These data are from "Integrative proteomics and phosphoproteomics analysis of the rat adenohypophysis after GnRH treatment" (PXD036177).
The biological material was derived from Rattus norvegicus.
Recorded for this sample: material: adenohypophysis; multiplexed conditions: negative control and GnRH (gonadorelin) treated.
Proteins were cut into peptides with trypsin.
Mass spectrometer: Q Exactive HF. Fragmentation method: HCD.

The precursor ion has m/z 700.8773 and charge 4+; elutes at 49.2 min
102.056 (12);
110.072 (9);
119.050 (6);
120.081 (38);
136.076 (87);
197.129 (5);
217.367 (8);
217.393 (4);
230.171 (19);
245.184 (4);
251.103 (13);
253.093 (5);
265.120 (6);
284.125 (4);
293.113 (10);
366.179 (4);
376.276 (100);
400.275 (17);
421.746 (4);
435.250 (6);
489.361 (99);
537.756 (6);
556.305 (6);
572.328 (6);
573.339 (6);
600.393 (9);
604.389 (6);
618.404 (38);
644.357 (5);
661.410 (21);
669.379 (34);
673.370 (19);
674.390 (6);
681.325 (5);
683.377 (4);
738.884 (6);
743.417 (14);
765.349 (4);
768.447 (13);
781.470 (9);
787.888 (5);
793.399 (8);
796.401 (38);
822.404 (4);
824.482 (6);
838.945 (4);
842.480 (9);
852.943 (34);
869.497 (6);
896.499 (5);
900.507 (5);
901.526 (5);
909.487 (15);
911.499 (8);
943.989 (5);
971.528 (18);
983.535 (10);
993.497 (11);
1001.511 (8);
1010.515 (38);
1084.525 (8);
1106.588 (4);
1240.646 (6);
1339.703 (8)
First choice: [TMT6plex]-GLPGDVTNQEVHDLLSDYELK[TMT6plex] (99%)
Modified residues: a TMT 6/10/11-plex tag on the N-terminus and a TMT 6/10/11-plex tag on K21 | Calculated monoisotopic mass: 2799.4696 Da | Matched intensity: 70% | Precursor neutral mass: 2799.480 Da | Stretches of unproven order: G1-L2, P3-D5, Q9-E10
Marked peaks: {"376.276": "y1", "489.361": "y2", "245.184": "y2(2+)", "618.404": "y3", "781.470": "y4", "896.499": "y5", "400.275": "b2", "669.379": "b5", "768.447": "b6", "869.497": "b7", "983.535": "b8", "1240.646": "b10", "1339.703": "b11", "738.884": "b12(2+)", "796.401": "b13(2+)", "852.943": "b14(2+)", "909.487": "b15(2+)", "1010.515": "b17(2+)", "600.393": "y3-H2O", "787.888": "b13-NH3(2+)", "943.989": "b16-H2O(2+)", "1001.511": "b17-H2O(2+)", "253.093": "internal HD", "265.120": "internal YE-CO", "293.113": "internal YE", "366.179": "internal EVH", "102.056": "imm. E", "110.072": "imm. H", "136.076": "imm. Y", "230.171": "intact tag"}